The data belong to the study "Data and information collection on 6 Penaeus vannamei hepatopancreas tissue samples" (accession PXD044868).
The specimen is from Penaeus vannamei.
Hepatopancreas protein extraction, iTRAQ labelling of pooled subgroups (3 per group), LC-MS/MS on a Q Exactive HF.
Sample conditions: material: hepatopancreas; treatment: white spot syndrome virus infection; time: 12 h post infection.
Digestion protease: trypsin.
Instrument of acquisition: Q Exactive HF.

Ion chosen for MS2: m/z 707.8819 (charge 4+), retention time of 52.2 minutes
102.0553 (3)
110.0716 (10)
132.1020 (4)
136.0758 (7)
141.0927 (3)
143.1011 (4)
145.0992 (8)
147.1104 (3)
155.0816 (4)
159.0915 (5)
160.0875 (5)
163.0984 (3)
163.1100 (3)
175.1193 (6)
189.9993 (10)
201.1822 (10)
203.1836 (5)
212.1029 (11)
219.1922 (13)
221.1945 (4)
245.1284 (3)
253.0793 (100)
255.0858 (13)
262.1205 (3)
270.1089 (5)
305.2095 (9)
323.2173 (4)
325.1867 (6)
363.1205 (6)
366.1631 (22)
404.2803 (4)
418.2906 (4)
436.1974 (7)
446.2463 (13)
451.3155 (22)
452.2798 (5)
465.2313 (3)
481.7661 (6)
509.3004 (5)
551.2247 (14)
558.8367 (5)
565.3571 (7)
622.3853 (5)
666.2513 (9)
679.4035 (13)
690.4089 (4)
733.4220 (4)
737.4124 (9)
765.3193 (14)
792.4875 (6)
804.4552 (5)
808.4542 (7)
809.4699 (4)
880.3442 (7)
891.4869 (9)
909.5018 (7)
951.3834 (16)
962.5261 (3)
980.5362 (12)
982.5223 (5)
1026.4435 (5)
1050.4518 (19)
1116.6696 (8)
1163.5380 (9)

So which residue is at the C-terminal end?
K, that is, lysine.

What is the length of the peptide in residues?
Residue count: 22.

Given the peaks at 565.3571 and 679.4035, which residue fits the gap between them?
That is a gap of 114.0464, so it matches asparagine (N) (residue mass 114.0429).

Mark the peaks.
| m/z | ion |
|---|---|
| 451.3155 | y1 +K[+304.2054] |
| 565.3571 | y2 +N |
| 679.4035 | y3 +N |
| 792.4875 | y4 +L |
| 1116.6696 | y7 +PNI |
| 558.8367 | y7^2 |
| 452.2798 | b1 +[+304.2054]-F |
| 509.3004 | b2 +G |
| 622.3853 | b3 +L |
| 737.4124 | b4 +D |
| 808.4542 | b5 +A |
| 909.5018 | b6 +T |
| 980.5362 | b7 +A |
| 891.4869 | b6-H2O |
| 962.5261 | b7-H2O |
| 262.1205 | GGF internal |
| 325.1867 | PNI internal |
| 102.0553 | imm. E |
| 305.2095 | cleaved tag |

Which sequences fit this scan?
[+304.2054]-FGLDATAVGDEGGFAPNILNNK[+304.2054] 0.99